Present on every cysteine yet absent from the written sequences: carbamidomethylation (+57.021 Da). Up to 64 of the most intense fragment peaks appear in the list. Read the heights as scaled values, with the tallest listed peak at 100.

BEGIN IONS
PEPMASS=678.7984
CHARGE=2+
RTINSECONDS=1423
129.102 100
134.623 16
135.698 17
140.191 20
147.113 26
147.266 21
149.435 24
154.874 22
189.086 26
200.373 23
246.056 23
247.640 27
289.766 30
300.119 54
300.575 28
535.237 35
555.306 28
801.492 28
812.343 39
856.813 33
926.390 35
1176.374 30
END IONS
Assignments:
147.11 → y1 +K
812.34 → y7
926.39 → y8 +N
189.09 → b2 +ST
129.10 → y1-18
300.12 → b3-18
Matches:
1. STELNSM[Oxidation]QSESK [probable, 90%]
Elemental formula: C52H89N15O25S
Monoisotopic mass: 1355.5875 Da
Precursor error: -3.9 ppm
Intensity explained: 41%
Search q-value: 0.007
Neutral mass: 1355.582 Da
Residues the ladder does not order: S1-T2, E3-L4, S6-S11

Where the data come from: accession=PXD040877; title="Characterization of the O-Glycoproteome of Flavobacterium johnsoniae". The sample analysed here came from Flavobacterium johnsoniae UW101. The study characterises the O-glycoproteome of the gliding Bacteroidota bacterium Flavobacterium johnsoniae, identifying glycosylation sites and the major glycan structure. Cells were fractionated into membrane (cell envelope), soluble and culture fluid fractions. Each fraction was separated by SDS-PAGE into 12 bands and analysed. Sample details: strain: UW101; extract: SDS-PAGE gel bands, trypsin digest. Digestion of the proteins employed trypsin. Analysis was carried out on Orbitrap Fusion Lumos.